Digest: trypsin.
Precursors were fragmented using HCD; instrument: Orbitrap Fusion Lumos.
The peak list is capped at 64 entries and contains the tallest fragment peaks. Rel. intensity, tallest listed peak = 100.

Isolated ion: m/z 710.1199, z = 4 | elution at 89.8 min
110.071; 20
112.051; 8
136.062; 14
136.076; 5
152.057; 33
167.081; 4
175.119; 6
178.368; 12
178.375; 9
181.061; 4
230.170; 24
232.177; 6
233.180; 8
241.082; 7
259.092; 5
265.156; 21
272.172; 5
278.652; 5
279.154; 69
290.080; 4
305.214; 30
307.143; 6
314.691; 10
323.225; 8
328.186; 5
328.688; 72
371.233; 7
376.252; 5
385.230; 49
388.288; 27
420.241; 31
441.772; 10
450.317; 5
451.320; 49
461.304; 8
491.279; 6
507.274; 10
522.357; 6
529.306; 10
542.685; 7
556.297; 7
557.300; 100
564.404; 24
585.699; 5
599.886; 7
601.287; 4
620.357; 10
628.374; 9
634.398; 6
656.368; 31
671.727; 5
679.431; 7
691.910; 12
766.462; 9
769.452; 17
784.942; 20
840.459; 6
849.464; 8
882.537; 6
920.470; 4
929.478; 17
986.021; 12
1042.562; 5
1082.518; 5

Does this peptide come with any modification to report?
Yes, the peptide is modified: a TMTpro tag on the N-terminus, carbamidomethylation on C6, phosphorylation on S11, a TMTpro tag on K12 and a TMTpro tag on K16.

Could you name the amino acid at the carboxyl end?
Lysine, symbol K.

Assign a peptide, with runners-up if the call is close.
[TMTpro]-DHVLLC[Carbamidomethyl]EGEDS[Phospho]K[TMTpro]SDLK[TMTpro]
Probability: 0.98

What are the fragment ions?
ion	m/z
y1	451.320
y2	564.404
y3	679.431
y4	766.462
y5++	599.886
b1	420.241
b2	557.300
b2++	279.154
b3	656.368
b3++	328.688
b4	769.452
b4++	385.230
b5	882.537
b5++	441.772
b6	1042.562
y6-H3PO4++	634.398
y7-H3PO4++	691.910
y9-H3PO4++	784.942
y10-H3PO4++	849.464
y11-H3PO4++	929.478
y12-H3PO4++	986.021
a2	529.306
a3	628.374
C[Carbamidomethyl]E internal	290.080
Imm-H	110.071
intact tag	305.214

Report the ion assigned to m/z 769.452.
At m/z 769.452: b4, corresponding to the first 4 residues (DHVL), charge 1+.

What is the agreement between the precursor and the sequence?
Calculated m/z 710.1198 implies an error of +0.2 ppm.

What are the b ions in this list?
b1, b2, b3, b4, b5 and b6.